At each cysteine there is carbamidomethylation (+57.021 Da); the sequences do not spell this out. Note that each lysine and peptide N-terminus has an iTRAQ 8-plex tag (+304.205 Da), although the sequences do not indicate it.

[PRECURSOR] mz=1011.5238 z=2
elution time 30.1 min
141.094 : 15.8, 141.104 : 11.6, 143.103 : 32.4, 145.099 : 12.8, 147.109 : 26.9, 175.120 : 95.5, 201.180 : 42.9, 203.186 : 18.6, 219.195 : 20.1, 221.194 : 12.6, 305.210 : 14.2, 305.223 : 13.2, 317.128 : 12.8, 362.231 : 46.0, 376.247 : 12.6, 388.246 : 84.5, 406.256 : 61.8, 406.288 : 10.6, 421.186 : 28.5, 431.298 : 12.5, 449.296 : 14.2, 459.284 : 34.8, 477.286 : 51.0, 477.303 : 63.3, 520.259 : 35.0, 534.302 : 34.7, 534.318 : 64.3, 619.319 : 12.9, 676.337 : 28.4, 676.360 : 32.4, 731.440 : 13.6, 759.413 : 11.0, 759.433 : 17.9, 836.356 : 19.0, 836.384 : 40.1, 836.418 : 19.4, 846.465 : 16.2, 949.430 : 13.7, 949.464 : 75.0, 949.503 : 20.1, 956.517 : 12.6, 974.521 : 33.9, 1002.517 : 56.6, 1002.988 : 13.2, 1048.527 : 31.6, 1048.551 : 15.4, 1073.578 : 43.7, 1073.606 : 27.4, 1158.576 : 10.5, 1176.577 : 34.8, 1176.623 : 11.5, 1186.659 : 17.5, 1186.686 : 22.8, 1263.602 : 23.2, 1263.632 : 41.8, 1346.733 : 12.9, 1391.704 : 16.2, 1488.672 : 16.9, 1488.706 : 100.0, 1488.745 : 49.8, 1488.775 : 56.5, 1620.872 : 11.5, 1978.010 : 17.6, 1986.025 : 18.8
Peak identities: 175.12 = y1, 317.13 = int(CGV), 406.26 = b1, 421.19 = y3, 449.30 = a2, 459.28 = b2-H2O, 477.30 = b2, 520.26 = y4, 534.32 = b3, 619.32 = y5, 676.34 = y6, 731.44 = a5, 759.43 = b5, 836.38 = y7, 846.47 = b6, 949.46 = y8, 956.52 = b7-H2O, 974.52 = b7, 1002.52 = precursor-H2O++, 1048.53 = y9, 1073.58 = b8, 1158.58 = y10-H2O, 1176.58 = y10, 1186.69 = b9, 1263.63 = y11, 1391.70 = y12, 1488.75 = y13
What it could be:
1. TAGPQSQVLCGVVMDR (prob. 99%)
PTMs: only the fixed ones; Molecular formula: C77[13C]7H144N25[15N]O27S2; Calculated mass: 2021.0341 Da; Precursor mass error: -0.5 ppm; Intensity explained: 51%; Bonds covered: 14 of 15; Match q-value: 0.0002

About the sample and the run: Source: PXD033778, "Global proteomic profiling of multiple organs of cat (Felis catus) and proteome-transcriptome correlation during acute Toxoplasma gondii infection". Organism: Felis catus. Sample conditions: time: 7 days post-infection. Proteins were digested with trypsin. Acquisition instrument: TripleTOF 5600.